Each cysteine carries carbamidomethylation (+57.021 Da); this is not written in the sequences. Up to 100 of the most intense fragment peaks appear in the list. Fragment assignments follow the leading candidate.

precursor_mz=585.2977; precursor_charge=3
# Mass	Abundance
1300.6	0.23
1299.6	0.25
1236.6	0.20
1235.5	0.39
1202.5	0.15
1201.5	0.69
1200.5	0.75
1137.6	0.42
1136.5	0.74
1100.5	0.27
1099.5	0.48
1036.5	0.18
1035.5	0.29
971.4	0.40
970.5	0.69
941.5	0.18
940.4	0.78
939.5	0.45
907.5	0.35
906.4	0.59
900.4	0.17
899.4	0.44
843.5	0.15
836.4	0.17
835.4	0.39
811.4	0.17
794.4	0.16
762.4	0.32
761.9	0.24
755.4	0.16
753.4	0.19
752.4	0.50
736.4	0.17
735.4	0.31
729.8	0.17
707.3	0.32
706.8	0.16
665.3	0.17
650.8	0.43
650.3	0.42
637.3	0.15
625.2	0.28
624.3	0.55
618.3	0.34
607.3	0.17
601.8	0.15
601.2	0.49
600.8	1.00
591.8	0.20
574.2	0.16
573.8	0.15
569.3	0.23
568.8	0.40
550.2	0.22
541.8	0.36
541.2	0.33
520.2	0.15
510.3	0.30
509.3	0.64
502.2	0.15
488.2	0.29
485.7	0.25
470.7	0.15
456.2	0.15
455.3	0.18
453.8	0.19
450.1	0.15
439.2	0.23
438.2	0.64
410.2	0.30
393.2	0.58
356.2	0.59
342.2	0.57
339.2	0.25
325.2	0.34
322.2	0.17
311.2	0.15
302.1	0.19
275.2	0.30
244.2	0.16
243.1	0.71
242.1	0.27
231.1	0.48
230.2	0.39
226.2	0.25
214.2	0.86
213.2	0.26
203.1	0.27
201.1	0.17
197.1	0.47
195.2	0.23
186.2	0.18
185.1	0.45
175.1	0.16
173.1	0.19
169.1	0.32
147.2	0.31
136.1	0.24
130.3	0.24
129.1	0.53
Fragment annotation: y10++ = 600.8, b2 = 214.2, y10 = 1200.5, y8 = 970.5, y10 isotope = 1201.5, y4 = 509.3, y3 = 438.2, b3 = 342.2, y5 = 624.3, y1-H2O = 129.1, y6 = 752.4, y9 = 1099.5, b2-NH3 = 197.1, y7 = 899.4, y11++ = 650.8, y8 isotope = 971.4, b3-NH3 = 325.2, y12++ = 707.3, y1 = 147.2, y2 = 275.2, y5 isotope = 625.2, y9 isotope = 1100.5, y11 = 1299.6, y8++ = 485.7, Y immonium = 136.1, y11 isotope = 1300.6, y3 isotope = 439.2, y9++ = 550.2, y6 isotope = 753.4, b4 = 455.3, y5-NH3 = 607.3, y7 isotope = 900.4, b9++ = 502.2, y7++ = 450.1, b6-H2O = 637.3
Hits:
* VNQLVTEAM[+15.9949]QDAYKK	99%
Matched intensity: 43%
Protein match: Nucleoid-associated protein Tery_4027 (Tery_4027, Q10XH9)
Position in protein: 100-114
Observed mass: 1752.871 Da

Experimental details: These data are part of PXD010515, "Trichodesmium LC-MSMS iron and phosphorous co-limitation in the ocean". Sample species: Trichodesmium erythraeum IMS101. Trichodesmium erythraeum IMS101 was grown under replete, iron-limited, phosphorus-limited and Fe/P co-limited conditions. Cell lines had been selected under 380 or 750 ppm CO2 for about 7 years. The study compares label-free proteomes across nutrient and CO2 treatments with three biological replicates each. The sample: strain: IMS101. Enzyme: trypsin. MS used: Orbitrap Fusion. Fragment tolerance: 0.5 m/z.